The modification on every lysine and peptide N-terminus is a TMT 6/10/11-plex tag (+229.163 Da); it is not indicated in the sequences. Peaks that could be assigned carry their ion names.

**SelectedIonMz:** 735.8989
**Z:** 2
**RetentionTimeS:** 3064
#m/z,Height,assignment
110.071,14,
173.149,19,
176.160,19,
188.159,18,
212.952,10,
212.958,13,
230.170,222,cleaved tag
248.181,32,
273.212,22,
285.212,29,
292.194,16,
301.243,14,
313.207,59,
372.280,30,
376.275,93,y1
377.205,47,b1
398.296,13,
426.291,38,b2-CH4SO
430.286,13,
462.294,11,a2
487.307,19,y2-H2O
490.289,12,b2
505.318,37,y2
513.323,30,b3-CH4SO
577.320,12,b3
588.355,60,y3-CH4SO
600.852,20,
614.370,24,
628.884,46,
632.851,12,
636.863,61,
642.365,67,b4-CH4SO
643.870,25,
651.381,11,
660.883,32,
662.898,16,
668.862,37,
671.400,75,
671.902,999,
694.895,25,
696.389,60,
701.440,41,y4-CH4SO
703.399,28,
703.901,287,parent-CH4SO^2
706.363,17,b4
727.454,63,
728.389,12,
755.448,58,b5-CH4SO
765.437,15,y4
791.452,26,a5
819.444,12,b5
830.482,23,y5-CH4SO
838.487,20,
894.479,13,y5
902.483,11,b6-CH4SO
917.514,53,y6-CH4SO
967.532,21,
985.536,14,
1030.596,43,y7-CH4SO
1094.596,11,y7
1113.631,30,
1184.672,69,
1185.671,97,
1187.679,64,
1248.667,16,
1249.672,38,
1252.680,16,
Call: M[+15.9949]LSEIM[+15.9949]EK
Certainty: 90%
Modifications: oxidation on M1 and oxidation on M6
Share of listed intensity explained: 36%
Backbone bonds with an ion: 7 of 7
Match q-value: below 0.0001
Residues the ladder does not order: none

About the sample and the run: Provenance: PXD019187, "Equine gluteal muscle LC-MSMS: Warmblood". The origin of the sample is Equus caballus. The digestion used trypsin. Recorded on Q Exactive HF.